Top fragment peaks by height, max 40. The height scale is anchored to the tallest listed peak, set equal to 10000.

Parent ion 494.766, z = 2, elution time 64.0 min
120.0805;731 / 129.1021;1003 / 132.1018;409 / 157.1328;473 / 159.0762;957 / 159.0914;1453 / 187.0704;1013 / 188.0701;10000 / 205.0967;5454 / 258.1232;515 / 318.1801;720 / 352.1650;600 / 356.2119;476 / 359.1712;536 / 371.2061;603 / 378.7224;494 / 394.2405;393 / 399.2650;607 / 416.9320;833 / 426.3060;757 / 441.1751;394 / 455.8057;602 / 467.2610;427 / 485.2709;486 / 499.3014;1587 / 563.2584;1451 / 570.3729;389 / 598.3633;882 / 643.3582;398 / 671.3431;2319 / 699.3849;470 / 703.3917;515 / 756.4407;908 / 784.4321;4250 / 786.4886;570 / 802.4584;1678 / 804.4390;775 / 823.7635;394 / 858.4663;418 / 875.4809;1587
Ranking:
#1 GEVKAWLW | firm
Chemical formula: C49H69N11O11
Theoretical neutral mass: 987.5178 Da
Matched intensity: 47%
Bond coverage: 5 of 7
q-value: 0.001
Protein's organism: Homo sapiens
Fragment annotation:
159.08: a2
159.09: imm W
187.07: b2
205.10: y1
318.18: y2
371.21: int AWL
467.26: b5-18
485.27: b5
499.30: int KAWL
643.36: a6
671.34: b6
703.39: y5
756.44: a7
784.43: b7
802.46: y6

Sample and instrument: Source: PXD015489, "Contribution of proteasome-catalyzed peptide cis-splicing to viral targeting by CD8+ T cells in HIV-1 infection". The sample derives from Homo sapiens. The study asks whether proteasome-catalyzed peptide cis-splicing generates HLA class I-bound HIV-1 epitopes on infected cells. HLA-I peptides were immunoprecipitated from HIV-1-infected and uninfected human cell lines (C8166 T cells and CD4.221 single HLA allele transfectants) and sequenced de novo by LC-MS/MS to find spliced viral peptides. Cells lysed, HLA-I complexes immunoprecipitated with W6/32, peptides acid-eluted, RP-HPLC fractionated (odd/even pools without beta2-microglobulin), label-free LC-MS/MS on Orbitrap Fusion Lumos with de novo sequencing. Conditions of this sample: strain: C8166; material: T cell line cells; treatment: HIV-1 IIIB infection; extract: HLA class I-bound peptides (W6/32 immunoprecipitation). A protease was not used on the sample before the peptides were measured. MS instrument: Orbitrap Fusion Lumos.